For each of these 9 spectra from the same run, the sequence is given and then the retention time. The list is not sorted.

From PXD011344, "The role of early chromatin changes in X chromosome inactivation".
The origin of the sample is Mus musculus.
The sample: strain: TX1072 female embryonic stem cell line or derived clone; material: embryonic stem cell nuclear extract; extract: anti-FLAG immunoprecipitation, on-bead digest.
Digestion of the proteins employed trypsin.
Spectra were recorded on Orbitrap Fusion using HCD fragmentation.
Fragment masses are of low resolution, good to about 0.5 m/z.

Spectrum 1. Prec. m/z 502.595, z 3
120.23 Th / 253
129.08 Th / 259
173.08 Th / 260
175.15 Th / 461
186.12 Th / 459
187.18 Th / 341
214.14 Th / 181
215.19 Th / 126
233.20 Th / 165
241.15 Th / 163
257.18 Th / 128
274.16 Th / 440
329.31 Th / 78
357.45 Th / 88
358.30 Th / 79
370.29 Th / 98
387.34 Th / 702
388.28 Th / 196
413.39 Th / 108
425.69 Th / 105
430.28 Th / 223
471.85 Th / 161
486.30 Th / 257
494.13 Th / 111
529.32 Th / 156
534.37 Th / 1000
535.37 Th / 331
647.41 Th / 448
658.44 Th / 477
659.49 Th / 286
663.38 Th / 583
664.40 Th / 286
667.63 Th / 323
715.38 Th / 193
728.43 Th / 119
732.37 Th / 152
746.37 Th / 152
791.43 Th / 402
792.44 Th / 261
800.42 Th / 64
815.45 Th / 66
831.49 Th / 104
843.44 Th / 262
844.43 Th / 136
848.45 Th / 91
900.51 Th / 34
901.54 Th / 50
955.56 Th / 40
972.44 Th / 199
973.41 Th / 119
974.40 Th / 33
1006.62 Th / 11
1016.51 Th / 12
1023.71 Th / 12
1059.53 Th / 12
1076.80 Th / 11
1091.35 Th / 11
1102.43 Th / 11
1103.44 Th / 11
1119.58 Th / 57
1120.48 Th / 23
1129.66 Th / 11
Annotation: 534.37: y4, 387.34: y3, 663.38: y5, 658.44: b6, 175.15: y1, 274.16: b3 or y2, 791.43: y6, 535.37: y4 13C, 667.63: y11^2, 664.40: y5 13C, 843.44: b8, 792.44: y6 13C, 173.08: b2, 120.23: immonium F, 430.28: b4, 972.44: b9, 388.28: y3 13C, 715.38: b7, 529.32: b5, 844.43: b8 13C, 257.18: y2-17, 973.41: b9 13C, 413.39: b8-18^2, 831.49: y7-17, 370.29: y3-17, 848.45: y7, 815.45: a8, 1119.58: b10, 955.56: b9-17, 1120.48: b10 13C
Top candidate: GDTRVEGQEFIVR 99%
Eluted at 28.0 min

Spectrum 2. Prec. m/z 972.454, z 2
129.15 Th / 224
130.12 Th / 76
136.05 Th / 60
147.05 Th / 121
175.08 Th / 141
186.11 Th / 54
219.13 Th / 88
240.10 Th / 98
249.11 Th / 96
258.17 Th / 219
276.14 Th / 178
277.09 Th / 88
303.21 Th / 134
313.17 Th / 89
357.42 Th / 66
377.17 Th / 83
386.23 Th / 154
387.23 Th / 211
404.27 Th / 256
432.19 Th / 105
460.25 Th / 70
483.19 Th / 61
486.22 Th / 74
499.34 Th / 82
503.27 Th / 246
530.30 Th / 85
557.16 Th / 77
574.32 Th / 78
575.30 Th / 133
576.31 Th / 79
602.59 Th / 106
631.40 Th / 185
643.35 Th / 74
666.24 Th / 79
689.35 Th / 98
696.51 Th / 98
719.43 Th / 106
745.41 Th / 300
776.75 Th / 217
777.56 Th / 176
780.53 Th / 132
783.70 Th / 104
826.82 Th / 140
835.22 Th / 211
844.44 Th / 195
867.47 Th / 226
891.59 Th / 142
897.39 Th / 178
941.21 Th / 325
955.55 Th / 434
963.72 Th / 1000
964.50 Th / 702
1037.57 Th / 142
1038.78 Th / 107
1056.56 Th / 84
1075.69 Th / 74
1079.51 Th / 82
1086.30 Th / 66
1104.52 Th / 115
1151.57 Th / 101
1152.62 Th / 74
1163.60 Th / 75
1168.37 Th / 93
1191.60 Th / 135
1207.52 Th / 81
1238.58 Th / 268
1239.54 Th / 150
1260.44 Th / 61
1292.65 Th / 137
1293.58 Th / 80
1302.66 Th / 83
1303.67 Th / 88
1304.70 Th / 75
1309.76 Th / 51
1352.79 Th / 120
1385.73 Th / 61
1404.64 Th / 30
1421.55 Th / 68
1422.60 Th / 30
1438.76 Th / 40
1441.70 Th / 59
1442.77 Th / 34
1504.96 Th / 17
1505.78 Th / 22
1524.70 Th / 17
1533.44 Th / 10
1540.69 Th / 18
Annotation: 963.72: precursor-18^2, 1238.58: y10, 404.27: y3, 503.27: y4, 129.15: y1-18, 258.17: y2-18, 387.23: y3-17, 276.14: y2, 386.23: y3-18, 1239.54: y10 13C, 1037.57: y8, 575.30: b5-18, 780.53: y6, 147.05: y1, 1151.57: y9, 689.35: b6-17, 249.11: a2, 277.09: b2, 666.24: y5, 486.22: y4-17, 1152.62: y9 13C, 1260.44: b11-18, 136.05: immonium Y, 1441.70: b12, 1438.76: y12, 1442.77: b12 13C, 1540.69: b13
Top candidate: EFDNSLSNKENYVQEK 99%
Eluted at 25.2 min

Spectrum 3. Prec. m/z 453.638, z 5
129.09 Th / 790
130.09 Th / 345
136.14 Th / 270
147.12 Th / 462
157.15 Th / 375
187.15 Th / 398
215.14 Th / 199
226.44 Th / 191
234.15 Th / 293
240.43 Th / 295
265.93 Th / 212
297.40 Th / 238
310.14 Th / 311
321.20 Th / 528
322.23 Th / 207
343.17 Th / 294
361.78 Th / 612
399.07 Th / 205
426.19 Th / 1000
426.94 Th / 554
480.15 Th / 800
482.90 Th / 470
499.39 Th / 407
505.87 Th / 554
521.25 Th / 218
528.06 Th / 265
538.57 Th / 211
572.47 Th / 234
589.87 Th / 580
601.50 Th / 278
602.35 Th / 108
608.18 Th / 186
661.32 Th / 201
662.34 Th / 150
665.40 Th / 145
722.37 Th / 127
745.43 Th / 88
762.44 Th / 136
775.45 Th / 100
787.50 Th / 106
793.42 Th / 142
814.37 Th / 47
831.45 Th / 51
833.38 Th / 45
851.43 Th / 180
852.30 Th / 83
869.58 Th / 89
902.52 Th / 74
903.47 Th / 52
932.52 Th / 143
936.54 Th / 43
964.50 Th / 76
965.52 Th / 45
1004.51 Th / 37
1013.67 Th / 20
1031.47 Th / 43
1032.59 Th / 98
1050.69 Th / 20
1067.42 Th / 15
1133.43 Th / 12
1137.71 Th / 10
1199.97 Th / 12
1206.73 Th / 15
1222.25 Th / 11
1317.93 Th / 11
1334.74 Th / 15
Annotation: 426.19: b7^2, 480.15: b4, 129.09: a1 or y1-18, 361.78: b6^2, 321.20: y3, 482.90: b8^2, 147.12: y1, 343.17: b3, 234.15: y2, 297.40: b5^2, 521.25: y5, 608.18: y6, 851.43: b7, 665.40: y7, 793.42: y8, 722.37: b6, 775.45: y8-18, 852.30: b7 13C, 964.50: b8, 965.52: b8 13C, 833.38: b7-18, 936.54: a8, 1206.73: b10, 1334.74: b11
Top candidate: RADHLEELLEQHKGSSLSSK 99%
Eluted at 21.3 min

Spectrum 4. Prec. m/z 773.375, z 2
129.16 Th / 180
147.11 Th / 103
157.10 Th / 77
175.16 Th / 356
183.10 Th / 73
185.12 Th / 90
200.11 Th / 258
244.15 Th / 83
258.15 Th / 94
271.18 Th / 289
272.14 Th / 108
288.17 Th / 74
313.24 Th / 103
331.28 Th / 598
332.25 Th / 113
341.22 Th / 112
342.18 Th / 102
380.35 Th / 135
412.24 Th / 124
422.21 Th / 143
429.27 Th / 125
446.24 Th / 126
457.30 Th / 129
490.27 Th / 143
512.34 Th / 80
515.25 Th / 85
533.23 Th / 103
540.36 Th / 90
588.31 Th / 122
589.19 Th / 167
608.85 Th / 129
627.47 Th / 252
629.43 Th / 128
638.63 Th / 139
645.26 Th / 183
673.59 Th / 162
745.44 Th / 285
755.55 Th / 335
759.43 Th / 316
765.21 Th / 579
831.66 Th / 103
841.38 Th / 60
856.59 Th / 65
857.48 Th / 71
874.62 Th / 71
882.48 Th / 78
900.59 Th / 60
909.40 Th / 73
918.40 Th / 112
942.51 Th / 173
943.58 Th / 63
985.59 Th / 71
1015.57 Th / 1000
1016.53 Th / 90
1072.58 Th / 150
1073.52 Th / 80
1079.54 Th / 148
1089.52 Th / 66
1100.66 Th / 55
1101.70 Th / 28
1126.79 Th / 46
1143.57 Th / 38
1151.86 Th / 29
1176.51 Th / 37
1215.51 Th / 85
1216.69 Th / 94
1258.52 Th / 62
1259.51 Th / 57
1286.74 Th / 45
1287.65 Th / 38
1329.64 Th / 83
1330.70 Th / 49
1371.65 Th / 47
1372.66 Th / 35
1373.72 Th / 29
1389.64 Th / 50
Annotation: 331.28: y2, 765.21: precursor-17^2, 175.16: y1, 759.43: y6, 271.18: b3, 200.11: b2, 1072.58: y9-17 or a10, 638.63: y10^2, 380.35: y6^2, 457.30: b4, 629.43: y5-17 or y10-18^2, 446.24: y3, 429.27: a4 or y3-17, 313.24: y2-18, 1215.51: b11, 1329.64: y11-17, 882.48: b8-18, 157.10: y1-18, 183.10: b2-17, 874.62: y7, 857.48: y7-17, 985.59: y8-17, 1089.52: y9, 856.59: y7-18, 1258.52: y10-17, 900.59: b8, 1259.51: y10-17 13C, 1100.66: b10, 1330.70: y11-17 13C, 1371.65: b12, 1372.66: b12 13C, 1101.70: b10 13C
Top candidate: AQAWSQDIAEDRR 99%
Eluted at 19.6 min

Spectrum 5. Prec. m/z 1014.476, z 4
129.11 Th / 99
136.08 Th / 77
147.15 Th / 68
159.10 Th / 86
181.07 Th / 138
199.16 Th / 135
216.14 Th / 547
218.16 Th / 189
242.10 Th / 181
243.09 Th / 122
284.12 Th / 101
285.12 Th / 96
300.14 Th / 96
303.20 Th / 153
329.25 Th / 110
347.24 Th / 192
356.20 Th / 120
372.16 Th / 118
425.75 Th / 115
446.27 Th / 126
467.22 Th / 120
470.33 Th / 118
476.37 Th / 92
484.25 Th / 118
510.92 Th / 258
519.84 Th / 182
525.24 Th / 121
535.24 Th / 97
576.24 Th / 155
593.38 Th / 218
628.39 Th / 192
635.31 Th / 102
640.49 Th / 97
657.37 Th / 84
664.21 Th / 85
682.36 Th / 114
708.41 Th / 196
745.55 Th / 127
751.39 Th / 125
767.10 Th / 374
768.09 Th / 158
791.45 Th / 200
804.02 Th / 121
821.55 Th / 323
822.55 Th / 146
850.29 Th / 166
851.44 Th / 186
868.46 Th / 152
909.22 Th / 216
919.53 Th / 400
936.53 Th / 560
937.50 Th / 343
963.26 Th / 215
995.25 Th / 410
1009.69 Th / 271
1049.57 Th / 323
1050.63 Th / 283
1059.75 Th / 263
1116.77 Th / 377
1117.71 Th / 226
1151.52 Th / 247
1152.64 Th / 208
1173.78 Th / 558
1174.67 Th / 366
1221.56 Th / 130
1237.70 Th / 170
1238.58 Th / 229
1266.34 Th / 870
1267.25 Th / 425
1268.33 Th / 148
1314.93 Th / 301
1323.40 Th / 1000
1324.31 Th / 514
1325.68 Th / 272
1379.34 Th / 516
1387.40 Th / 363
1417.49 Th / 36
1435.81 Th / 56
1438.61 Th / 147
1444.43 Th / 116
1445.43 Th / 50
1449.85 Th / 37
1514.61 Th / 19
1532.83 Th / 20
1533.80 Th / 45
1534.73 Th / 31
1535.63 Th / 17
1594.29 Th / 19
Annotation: 1323.40: y23^2, 1266.34: y22^2, 936.53: y8, 1173.78: y20^2, 216.14: b2, 995.25: y17^2, 1116.77: y19^2, 767.10: y13^2, 1387.40: y24^2, 937.50: y8 13C, 821.55: y7, 1049.57: y9, 1151.52: b11-18, 593.38: y5, 909.22: y15^2, 1152.64: b11-18 13C, 708.41: y6, 347.24: y3, 218.16: y2, 851.44: b8-17, 1237.70: y21^2, 303.20: b3, 868.46: b8, 822.55: y7 13C, 199.16: b2-17, 446.27: y4, 751.39: b7-18, 525.24: a5 or y9^2, 372.16: b4-18, 682.36: b6, 329.25: y3-18, 129.11: y1-18, 535.24: b5-18, 664.21: b6-18, 136.08: immonium Y, 147.15: y1, 1435.81: y12, 1417.49: y12-18, 1532.83: y13
Top candidate: SQSSYESVTSIIQNGQNDQGDRQPEEQLDLDFVEAK 99%
Eluted at 82.1 min

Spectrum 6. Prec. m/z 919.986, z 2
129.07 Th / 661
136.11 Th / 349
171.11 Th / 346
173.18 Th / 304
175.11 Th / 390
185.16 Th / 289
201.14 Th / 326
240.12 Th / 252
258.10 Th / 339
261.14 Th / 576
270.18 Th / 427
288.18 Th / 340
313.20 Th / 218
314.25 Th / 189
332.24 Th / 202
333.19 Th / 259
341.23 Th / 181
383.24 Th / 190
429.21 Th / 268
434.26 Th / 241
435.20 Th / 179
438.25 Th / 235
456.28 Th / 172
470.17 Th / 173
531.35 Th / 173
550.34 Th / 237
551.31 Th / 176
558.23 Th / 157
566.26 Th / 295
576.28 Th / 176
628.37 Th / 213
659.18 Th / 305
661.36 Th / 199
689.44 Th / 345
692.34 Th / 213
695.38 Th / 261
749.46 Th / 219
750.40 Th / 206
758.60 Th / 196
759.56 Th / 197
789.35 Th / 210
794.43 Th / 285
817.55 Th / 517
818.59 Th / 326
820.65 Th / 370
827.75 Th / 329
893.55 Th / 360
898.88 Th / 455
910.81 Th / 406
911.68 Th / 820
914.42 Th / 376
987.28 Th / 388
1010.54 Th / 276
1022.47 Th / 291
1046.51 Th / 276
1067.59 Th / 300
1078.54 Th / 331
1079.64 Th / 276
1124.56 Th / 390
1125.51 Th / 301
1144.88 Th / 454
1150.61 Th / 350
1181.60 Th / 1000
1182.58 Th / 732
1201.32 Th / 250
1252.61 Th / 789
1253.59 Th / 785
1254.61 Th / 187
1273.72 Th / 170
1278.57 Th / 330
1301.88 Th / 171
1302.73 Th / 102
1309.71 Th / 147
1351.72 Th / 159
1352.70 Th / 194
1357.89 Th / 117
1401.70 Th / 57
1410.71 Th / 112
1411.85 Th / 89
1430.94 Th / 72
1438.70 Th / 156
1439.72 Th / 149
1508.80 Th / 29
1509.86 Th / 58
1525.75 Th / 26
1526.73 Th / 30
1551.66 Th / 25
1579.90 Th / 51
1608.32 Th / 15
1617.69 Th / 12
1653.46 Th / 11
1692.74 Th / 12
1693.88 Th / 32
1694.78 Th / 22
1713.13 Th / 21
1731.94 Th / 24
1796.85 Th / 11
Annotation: 129.07: y1-18, 261.14: y2, 817.55: b7, 910.81: precursor-18^2, 893.55: y8, 1150.61: y10, 689.44: b6, 827.75: y14^2, 818.59: b7 13C, 566.26: y5, 1022.47: y9, 794.43: y7, 429.21: b4, 695.38: y6, 332.24: y3, 661.36: a6, 576.28: b5, 1273.72: b11, 558.23: b5-18, 1410.71: y12, 1411.85: y12 13C, 1526.73: y13 13C, 1508.80: y13-17, 1525.75: y13
Top candidate: GKQDFLKEVVESFANK 99%
Eluted at 65.8 min

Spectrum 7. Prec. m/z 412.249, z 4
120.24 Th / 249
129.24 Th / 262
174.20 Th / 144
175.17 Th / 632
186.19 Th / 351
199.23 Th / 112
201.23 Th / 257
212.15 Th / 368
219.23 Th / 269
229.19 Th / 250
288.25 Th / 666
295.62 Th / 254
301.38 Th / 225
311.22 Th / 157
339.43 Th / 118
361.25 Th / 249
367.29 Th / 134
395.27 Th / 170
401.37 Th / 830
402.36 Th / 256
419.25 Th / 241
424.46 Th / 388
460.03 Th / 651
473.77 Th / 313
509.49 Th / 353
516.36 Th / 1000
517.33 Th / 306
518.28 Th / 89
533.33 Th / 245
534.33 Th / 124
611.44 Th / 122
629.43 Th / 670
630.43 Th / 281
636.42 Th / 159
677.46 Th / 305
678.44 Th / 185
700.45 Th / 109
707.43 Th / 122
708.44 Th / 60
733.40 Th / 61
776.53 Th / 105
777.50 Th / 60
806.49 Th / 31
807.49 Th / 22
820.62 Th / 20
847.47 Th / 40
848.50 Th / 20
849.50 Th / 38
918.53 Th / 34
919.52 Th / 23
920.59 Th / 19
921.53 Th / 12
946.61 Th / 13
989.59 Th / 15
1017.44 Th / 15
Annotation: 516.36: y4, 401.37: y3, 629.43: y5, 288.25: y2, 175.17: y1, 424.46: b7^2, 509.49: b9^2, 473.77: b8^2, 517.33: y4 13C, 630.43: y5 13C, 201.23: y3^2, 402.36: y3 13C, 395.27: b3, 636.42: b5, 367.29: a3 or b6^2, 611.44: y5-18, 700.45: y6, 733.40: b6, 847.47: b7, 848.50: b7 13C, 946.61: b8
Top candidate: KEHKLPNVALDLLR 99%
Eluted at 37.0 min

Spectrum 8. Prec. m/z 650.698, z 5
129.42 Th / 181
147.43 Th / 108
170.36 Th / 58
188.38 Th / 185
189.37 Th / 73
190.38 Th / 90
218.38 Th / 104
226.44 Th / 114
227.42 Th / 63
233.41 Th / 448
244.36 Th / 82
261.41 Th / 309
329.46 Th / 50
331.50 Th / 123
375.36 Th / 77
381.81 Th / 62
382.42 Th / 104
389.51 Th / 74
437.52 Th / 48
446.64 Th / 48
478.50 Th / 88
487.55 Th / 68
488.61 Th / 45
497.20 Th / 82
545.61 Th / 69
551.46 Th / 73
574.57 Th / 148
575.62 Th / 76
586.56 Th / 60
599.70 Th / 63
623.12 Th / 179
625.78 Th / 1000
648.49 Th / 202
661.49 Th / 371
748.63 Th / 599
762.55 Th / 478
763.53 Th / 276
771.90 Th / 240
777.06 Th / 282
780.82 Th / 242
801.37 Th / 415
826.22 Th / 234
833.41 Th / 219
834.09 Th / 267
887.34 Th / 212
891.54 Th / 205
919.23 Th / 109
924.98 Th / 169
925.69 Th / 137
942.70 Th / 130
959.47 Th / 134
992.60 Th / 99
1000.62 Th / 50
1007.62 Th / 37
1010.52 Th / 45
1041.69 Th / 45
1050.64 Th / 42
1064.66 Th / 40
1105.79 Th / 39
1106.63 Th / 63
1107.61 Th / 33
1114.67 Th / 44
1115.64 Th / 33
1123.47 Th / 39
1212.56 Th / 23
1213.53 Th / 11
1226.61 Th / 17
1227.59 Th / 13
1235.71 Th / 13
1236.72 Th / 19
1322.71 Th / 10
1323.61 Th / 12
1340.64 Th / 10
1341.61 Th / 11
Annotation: 762.55: y7, 233.41: a2, 661.49: y6, 261.41: b2, 777.06: y14^2, 833.41: b8-17, 891.54: y8, 648.49: b6, 188.38: b3^2, 129.42: y1-18, 924.98: y25^3, 574.57: y5, 959.47: y26^3, 331.50: y6^2, 147.43: y1, 992.60: y9 or b27^3, 478.50: b4, 497.20: y9^2, 375.36: b3, 575.62: y5 13C, 389.51: y3, 1106.63: y10, 446.64: y8^2, 1107.61: y10 13C, 1235.71: y11
Top candidate: MENCLGDSRHEAEKPETSENTETSGKIEK 99%
Eluted at 14.5 min

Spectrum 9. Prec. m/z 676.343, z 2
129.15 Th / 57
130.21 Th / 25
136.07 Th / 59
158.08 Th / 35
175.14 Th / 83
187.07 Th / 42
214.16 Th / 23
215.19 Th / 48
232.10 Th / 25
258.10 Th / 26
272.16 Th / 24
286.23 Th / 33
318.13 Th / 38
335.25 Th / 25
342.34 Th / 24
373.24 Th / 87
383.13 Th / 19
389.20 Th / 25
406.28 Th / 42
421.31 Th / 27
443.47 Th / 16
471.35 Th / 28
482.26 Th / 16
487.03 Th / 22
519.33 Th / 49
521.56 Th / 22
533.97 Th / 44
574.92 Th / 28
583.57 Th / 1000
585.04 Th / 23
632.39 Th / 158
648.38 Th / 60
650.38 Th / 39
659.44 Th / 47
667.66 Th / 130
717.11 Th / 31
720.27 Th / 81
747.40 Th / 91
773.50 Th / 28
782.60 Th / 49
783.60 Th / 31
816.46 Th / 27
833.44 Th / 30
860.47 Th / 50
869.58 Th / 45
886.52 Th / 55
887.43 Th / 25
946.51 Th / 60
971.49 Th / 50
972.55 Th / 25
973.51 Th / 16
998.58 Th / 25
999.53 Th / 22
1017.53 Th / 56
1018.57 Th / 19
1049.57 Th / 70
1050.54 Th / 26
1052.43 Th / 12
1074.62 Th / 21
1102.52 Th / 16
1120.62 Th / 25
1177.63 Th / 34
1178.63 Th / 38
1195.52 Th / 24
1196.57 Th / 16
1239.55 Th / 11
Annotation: 583.57: y10^2, 632.39: y6, 667.66: precursor-18^2, 747.40: y7, 175.14: y1, 720.27: b6, 1049.57: y9-17, 946.51: b8, 136.07: immonium Y, 1017.53: b9, 886.52: y8-17, 519.33: y5, 215.19: y2-17, 533.97: y9^2, 406.28: y4, 187.07: b2, 318.13: y3-17, 158.08: y1-17, 1177.63: b11, 286.23: b3, 833.44: b7, 816.46: b7-17, 421.31: a4, 1050.54: y9-17 13C, 258.10: a3, 335.25: y3, 887.43: y8-17 13C, 232.10: y2, 389.20: y4-17, 1120.62: b10, 214.16: y2-18, 1018.57: b9 13C, 1102.52: b10-18
Top candidate: ADVYRDILACGR 99%
Eluted at 44.8 min